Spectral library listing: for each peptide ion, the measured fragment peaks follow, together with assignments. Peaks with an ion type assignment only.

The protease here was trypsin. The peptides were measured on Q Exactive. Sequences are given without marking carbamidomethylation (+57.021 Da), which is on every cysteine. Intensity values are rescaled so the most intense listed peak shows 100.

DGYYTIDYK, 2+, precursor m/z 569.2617
129.103 20 y1-H2O
130.087 6 y1-NH3
136.076 100 immonium Y
145.062 3 a2
147.113 12 y1
173.056 2 b2
187.145 5 TI-CO internal
215.140 3 TI internal
237.124 3 YT-CO internal
247.109 1 YT-H2O internal
265.120 4 YT internal
292.166 2 y2-H2O
310.177 21 y2
330.167 6 TID internal
336.122 2 b3
407.194 1 y3-H2O
425.204 9 y3
493.231 3 YTID internal
538.291 4 y4
639.340 6 y5
802.395 4 y6
Probability correct: 99%

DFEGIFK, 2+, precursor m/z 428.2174
101.108 1 immonium K
120.081 100 immonium F
129.103 29 y1-H2O
130.086 16 y1-NH3
143.118 5 GI-CO internal
147.113 28 y1
169.061 3 EG-H2O internal
171.113 2 GI internal
187.072 10 EG internal
233.166 5 IF-CO internal
235.108 97 a2
245.093 5 b2-H2O
249.124 4 FE-CO internal
261.161 1 IF internal
263.104 6 b2
276.172 6 y2-H2O
277.119 2 FE internal
294.182 42 y2
300.155 8 EGI internal
334.140 1 FEG internal
464.288 13 y4
575.322 6 y5-H2O
593.331 19 y5
Probability correct: 98%

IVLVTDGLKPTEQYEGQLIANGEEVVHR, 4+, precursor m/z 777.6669
101.071 10 immonium Q
102.056 4 immonium E
110.072 3 immonium H
136.076 29 immonium Y
169.061 6 EG-H2O internal
175.119 16 y1
185.129 2 IA internal
185.165 100 a2
186.088 13 GQ internal
187.071 2 EG internal
199.108 2 PT internal
199.181 18 LI-CO internal
201.122 2 VT internal
213.160 85 b2
227.175 5 LI internal
274.103 3 TDG internal
293.113 7 YE internal
297.119 4 EGQ-H2O internal
299.171 3 GQL internal
312.178 10 y2
315.128 4 EGQ internal
326.243 17 b3
387.187 4 TDGL internal
411.245 9 y3
456.205 2 PTEQ internal
510.313 3 y4
639.355 13 y5
768.400 2 y6
825.423 19 y7
939.463 39 y8
993.470 4 y9-NH3
1010.498 77 y9
1106.555 3 y10-NH3
1123.589 32 y10
1236.652 13 y11
1421.736 7 y13
Probability correct: 99%

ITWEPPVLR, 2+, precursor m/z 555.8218
102.056 5 immonium E
158.094 4 y1-NH3
159.092 32 immonium W
175.119 16 y1
187.145 11 a2
197.129 5 b2-H2O
215.139 8 b2
260.140 7 TW-CO internal
288.136 6 TW internal
288.205 2 y2
294.182 3 PPV internal
316.130 2 WE internal
383.208 3 b3-H2O
484.325 9 y4
564.351 10 y5-NH3
581.379 100 y5
692.410 4 y6-H2O
710.421 13 y6
896.504 15 y7
997.542 4 y8
Probability correct: 99%